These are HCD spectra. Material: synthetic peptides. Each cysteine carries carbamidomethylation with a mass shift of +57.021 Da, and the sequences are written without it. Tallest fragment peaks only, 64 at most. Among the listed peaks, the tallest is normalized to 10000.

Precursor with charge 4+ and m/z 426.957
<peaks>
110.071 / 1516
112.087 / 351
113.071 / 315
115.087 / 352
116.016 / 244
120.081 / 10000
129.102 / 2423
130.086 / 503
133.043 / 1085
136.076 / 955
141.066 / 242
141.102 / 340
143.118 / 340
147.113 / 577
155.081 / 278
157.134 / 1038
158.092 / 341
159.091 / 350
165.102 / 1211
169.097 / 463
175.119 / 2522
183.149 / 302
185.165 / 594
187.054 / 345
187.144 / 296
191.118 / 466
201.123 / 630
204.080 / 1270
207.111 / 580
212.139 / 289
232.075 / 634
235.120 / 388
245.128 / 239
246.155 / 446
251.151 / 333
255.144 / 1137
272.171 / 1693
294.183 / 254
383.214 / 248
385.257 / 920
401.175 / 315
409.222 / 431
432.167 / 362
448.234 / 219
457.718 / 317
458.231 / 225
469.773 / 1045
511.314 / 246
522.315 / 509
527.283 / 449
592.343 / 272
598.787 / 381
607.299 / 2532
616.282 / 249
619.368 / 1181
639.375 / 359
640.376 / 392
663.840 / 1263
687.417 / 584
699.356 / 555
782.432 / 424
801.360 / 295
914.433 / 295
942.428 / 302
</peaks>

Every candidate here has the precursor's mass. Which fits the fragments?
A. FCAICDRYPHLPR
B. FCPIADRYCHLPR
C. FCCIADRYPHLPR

A, FCAICDRYPHLPR. Matched b and y ions: 11 for A, 5 for B and 9 for C.

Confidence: almost certain, 99%
Labelled peaks:
- 110.071: immonium H
- 112.087: immonium R-NH3
- 120.081: immonium F
- 133.043: immonium C(cam)
- 136.076: immonium Y
- 158.092: y(1)-NH3+
- 175.119: y(1)+
- 204.080: internal CA-CO
- 232.075: internal CA
- 235.120: internal PH
- 251.151: internal HL
- 255.144: y(2)-NH3+
- 272.171: y(2)+
- 385.257: y(3)+
- 432.167: internal CDR
- 469.773: y(7)++
- 522.315: y(4)+
- 527.283: y(8)++
- 598.787: y(9)-NH3++
- 607.299: y(9)++
- 619.368: y(5)+
- 663.840: y(10)++
- 699.356: y(11)++
- 782.432: y(6)+